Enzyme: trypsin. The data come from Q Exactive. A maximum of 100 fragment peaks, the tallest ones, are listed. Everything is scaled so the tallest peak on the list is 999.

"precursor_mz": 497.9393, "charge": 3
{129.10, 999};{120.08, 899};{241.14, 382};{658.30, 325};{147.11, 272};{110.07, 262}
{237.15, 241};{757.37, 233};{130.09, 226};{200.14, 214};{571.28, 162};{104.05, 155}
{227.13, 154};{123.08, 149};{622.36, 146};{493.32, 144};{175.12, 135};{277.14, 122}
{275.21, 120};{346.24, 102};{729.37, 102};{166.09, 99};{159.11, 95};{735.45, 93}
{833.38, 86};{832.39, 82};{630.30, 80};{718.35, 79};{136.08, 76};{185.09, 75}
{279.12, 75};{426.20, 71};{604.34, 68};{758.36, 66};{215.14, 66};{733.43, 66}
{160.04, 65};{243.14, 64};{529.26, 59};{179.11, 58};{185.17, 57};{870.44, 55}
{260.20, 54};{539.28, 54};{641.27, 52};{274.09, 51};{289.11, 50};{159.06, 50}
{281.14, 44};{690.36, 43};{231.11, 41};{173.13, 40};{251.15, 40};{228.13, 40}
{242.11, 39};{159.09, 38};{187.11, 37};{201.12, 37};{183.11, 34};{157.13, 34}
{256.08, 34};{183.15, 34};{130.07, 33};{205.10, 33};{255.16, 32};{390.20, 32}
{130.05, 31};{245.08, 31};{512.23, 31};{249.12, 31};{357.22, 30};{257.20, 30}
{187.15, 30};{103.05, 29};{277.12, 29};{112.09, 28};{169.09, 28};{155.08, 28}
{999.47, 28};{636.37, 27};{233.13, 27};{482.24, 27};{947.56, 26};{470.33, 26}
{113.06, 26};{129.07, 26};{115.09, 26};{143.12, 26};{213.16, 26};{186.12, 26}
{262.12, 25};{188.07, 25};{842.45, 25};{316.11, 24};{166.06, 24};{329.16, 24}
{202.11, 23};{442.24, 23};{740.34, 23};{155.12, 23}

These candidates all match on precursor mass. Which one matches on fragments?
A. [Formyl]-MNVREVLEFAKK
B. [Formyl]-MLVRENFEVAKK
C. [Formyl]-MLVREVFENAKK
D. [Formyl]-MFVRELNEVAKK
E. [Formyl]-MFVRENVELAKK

[Formyl]-MNVREVLEFAKK, choice A. Ion matches (b and y): 11 for A, 4 for B, 4 for C, 4 for D and 4 for E.

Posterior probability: 90%
Peak assignments: M immonium 104.05, R-NH3 immonium 112.09, F immonium 120.08, y1-H2O 129.10, y1-NH3 130.09, y1 147.11, b1 160.04, b2-H2O 256.08, y2-H2O 257.20, b2 274.09, y2 275.21, y3 346.24, LEF internal 390.20, y4 493.32, b4-NH3 512.23, b4 529.26, y5-H2O 604.34, y5 622.36, a5 630.30, b5-NH3 641.27, b5 658.30, a6 729.37, y6 735.45, b6-NH3 740.34, b6 757.37